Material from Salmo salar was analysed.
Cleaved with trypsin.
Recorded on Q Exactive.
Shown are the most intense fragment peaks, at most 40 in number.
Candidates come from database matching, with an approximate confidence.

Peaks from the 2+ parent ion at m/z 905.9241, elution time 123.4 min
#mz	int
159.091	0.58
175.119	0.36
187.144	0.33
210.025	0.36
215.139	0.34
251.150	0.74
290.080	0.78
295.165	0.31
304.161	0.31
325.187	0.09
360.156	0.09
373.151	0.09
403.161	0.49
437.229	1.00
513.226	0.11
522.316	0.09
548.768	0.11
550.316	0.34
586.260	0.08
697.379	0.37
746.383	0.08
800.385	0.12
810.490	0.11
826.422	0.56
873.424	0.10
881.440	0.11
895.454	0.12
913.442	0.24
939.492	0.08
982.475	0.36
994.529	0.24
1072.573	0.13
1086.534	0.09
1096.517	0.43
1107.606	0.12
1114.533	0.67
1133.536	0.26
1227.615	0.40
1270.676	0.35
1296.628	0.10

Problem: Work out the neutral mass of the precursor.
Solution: 1809.834 Da, found by subtracting 1.00728 from the m/z and multiplying the difference by 2.

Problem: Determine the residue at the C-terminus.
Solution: The residue is tyrosine (Y).

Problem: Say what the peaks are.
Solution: imm W (159.091); b2 (251.150); int. C(cam)E (290.080); y2 (295.165); int. IC(cam)E (403.161); b3 (437.229); a4 (522.316); b9-H2O²⁺ (548.768); b4 (550.316); b5 (697.379); b6 (826.422); b8-H2O (982.475); a9 (1086.534); b9-H2O (1096.517); b9 (1114.533); b10 (1227.615)

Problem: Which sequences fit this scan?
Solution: LHWLFESSNIC(cam)ELY, probability 99%

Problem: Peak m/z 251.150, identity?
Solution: Assignment for m/z 251.150: b2, i.e. the first 2 residues (LH), charge 1+.

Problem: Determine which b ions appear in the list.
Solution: b2, b3, b4, b5, b6, b9 and b10.

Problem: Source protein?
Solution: Alpha-2-macroglobulin (LOC106580937, A0ABM3DLD8), residues 274 to 287.

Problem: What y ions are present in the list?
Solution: y2.